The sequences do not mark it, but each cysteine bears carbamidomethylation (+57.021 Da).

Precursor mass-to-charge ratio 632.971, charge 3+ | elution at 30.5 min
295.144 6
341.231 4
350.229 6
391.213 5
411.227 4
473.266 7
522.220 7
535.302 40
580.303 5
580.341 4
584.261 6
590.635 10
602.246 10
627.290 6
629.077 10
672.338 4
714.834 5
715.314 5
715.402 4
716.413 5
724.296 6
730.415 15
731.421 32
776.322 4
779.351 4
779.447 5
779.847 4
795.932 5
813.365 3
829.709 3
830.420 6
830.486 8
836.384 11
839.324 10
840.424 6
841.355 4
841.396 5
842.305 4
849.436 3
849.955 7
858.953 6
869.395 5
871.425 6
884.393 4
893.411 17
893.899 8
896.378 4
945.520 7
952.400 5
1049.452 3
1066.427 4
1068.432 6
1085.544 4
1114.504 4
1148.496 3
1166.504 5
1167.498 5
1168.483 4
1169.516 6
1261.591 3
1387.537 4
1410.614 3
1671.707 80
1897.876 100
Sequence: IHVANPVVDLDGDEM[Oxidation]TR [90%]
Mods: oxidation on M15
Monoisotopic mass: 1895.9047 Da
Share of listed intensity explained: 22%
Cleavages seen: 6 of 16
Protein match: Isocitrate dehydrogenase [NADP] (CHLRE_04g214500v5, A0A2K3DTT8)
Location: 35-51
Measured neutral mass: 1895.891 Da
Order not shown by the fragments: I1-N5, P6-V7, G12-R17
Assigned peaks:
411.227  int PVVD
473.266  b9^2
535.302  b5
724.296  y6
731.421  b7
830.486  b8
839.324  y7
945.520  b9
952.400  y8
1148.496  y10-H2O
1166.504  y10
1167.498  y10 13C

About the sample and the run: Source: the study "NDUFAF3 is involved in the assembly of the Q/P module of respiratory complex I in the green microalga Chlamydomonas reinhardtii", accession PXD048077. Sampled organism(s): Chlamydomonas reinhardtii. Recorded for this sample: material: purified mitochondria; extract: immunoprecipitation eluate. The digest was prepared with trypsin. For these measurements the instrument was Q Exactive.